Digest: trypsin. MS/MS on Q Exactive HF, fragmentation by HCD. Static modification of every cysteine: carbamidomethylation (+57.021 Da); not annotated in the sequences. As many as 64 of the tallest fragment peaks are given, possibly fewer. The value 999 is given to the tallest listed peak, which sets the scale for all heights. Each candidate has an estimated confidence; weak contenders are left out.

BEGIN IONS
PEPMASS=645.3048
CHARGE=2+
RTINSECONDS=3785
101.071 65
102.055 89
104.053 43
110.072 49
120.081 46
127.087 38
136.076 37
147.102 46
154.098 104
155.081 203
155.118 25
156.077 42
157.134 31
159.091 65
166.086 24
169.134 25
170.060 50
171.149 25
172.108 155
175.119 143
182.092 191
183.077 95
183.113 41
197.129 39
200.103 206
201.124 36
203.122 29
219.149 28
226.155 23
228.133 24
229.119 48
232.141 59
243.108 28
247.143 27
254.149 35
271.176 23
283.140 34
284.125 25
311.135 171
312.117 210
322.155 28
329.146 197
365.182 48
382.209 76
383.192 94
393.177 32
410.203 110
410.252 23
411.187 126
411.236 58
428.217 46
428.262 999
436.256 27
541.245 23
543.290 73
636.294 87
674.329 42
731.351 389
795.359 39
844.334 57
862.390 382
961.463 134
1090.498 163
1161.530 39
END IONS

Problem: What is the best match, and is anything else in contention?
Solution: QAEVMGMDPVGR (99%)

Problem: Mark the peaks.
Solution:
101.071 → a1
102.055 → imm E
104.053 → imm M
169.134 → PV-28 internal
172.108 → a2
175.119 → y1
182.092 → b2-18
183.077 → b2-17
197.129 → PV internal
200.103 → b2
201.124 → EV-28 internal
229.119 → EV internal
232.141 → y2
254.149 → PVG internal
311.135 → b3-18
312.117 → b3-17
329.146 → b3
410.203 → b4-18
410.252 → y4-18
411.187 → b4-17
411.236 → y4-17
428.217 → b4
428.262 → y4
541.245 → b5-18
543.290 → y5
636.294 → p-18^2+
674.329 → y6
731.351 → y7
844.334 → b8-18
862.390 → y8
961.463 → y9
1090.498 → y10
1161.530 → y11

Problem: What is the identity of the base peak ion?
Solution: m/z 428.262 is assigned as y4, that is, the last 4 residues (PVGR), charge 1+.

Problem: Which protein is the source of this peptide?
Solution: Flagellar associated protein (CHLRE_05g238280v5, A0A2K3DSZ7), residues 163 to 174.

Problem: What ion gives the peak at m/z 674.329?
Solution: The signal at m/z 674.329 corresponds to y6, namely the last 6 residues (MDPVGR), charge 1+.

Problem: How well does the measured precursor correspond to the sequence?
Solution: The error is +3.6 ppm relative to the theoretical m/z of 645.3025.